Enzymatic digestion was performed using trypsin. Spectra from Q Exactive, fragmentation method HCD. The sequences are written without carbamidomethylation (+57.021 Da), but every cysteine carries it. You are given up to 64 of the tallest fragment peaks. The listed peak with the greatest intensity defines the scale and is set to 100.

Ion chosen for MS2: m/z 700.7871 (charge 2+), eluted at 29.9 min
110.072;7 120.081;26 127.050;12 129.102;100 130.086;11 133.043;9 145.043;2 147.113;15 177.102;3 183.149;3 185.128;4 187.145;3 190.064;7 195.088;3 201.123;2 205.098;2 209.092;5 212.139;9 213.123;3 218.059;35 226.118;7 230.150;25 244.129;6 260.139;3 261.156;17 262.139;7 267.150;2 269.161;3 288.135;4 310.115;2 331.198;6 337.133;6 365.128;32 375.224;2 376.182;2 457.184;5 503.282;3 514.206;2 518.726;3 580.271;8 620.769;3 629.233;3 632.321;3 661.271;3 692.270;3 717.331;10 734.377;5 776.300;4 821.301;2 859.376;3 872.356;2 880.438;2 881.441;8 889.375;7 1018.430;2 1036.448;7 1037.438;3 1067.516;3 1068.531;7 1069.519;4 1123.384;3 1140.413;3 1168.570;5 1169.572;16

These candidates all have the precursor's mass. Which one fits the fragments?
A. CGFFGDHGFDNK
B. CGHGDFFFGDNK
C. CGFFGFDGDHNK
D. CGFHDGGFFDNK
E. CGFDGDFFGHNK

A
Matched ions (b and y): 13 for A, 8 for B, 9 for C, 9 for D and 8 for E.

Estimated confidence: firm, 99%
Identified fragments: 110.07 Imm-H, 120.08 Imm-F, 129.10 y1-H2O, 130.09 y1-NH3, 133.04 a1, 147.11 y1, 177.10 internal-GF-CO, 190.06 a2, 195.09 internal-HG, 205.10 internal-GF, 218.06 b2, 244.13 y2-NH3, 261.16 y2, 310.12 internal-GDH, 337.13 a3, 365.13 b3, 376.18 y3, 457.18 internal-FGDH, 518.73 y9++, 580.27 y5, 620.77 y11++, 692.27 precursor-NH3++, 717.33 y6, 821.30 b7, 872.36 y8-NH3, 889.38 y8, 1018.43 y9-H2O, 1036.45 y9, 1140.41 b10